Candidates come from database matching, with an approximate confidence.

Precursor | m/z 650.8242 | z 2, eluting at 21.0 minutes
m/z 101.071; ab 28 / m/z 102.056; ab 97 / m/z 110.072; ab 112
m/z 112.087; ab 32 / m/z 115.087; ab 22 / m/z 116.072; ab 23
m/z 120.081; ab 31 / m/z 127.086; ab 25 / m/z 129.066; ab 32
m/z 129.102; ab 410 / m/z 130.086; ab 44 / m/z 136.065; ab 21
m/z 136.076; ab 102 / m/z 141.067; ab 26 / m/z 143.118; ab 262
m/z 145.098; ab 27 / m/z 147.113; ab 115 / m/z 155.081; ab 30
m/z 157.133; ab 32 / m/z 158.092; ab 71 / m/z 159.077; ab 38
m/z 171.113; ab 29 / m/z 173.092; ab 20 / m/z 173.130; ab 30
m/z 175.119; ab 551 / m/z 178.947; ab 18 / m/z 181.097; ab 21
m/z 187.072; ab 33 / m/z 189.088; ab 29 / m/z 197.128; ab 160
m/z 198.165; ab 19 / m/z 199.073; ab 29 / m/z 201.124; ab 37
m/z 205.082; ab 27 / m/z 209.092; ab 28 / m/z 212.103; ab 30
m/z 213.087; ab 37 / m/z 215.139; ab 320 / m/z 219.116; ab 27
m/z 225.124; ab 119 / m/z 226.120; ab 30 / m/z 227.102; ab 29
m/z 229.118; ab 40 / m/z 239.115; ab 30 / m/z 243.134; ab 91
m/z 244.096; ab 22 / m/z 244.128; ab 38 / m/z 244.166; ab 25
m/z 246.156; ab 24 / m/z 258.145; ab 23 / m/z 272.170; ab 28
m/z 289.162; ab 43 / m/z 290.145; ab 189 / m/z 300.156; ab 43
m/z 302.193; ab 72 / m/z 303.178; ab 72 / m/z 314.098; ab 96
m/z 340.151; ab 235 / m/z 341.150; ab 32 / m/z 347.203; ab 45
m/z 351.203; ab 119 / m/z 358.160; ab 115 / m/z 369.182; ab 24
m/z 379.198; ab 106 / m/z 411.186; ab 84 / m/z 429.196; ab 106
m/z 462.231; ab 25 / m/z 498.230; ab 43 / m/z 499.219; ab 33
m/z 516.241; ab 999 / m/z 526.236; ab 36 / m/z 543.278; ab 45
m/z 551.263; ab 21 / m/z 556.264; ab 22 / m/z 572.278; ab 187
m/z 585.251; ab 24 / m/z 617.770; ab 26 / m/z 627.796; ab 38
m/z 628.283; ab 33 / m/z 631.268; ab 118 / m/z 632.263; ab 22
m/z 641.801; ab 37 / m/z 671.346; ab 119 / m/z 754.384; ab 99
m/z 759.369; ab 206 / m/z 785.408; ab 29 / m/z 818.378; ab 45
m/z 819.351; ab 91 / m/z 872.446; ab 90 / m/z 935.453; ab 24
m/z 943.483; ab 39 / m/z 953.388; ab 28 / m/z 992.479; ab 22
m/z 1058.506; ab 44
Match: ELDAIKDPEDR
Posterior probability: 0.99
PTMs: none
Elemental formula: C54H89N15O22
Calculated mass: 1299.6307 Da
Precursor error: +2.4 ppm
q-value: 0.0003
Source protein: Carbonic anhydrase (CA, Q945G8)
Organism: Phaeodactylum tricornutum
Measured neutral mass: 1299.634 Da
Peak labels: y1 = 175.119, y2 = 290.145, y4 = 516.241, y5 = 631.268, y6 = 759.369, y7 = 872.446, y8 = 943.483, y9 = 1058.506, b2 = 243.134, b3 = 358.160, b4 = 429.196, b7 = 785.408, y1-NH3 = 158.092, y4-H2O = 498.230, y4-NH3 = 499.219, b2-H2O = 225.124, b3-H2O = 340.151, b4-H2O = 411.186, a1 = 102.056, a2 = 215.139, internal DA-CO = 159.077, internal DA = 187.072, internal LD-CO = 201.124, internal PE-H2O = 209.092, internal DP = 213.087, internal PE = 227.102, internal LD = 229.118, internal KD = 244.128, internal LDA = 300.156, immonium R-NH3 = 112.087

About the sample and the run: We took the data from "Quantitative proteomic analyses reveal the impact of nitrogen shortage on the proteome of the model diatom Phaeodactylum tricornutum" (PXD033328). Species: Phaeodactylum tricornutum. Recorded for this sample: strain: Pt1 CCMP2561; material: cells; time: 7 days. Enzyme: trypsin. Spectra from Q Exactive HF, fragmentation method HCD.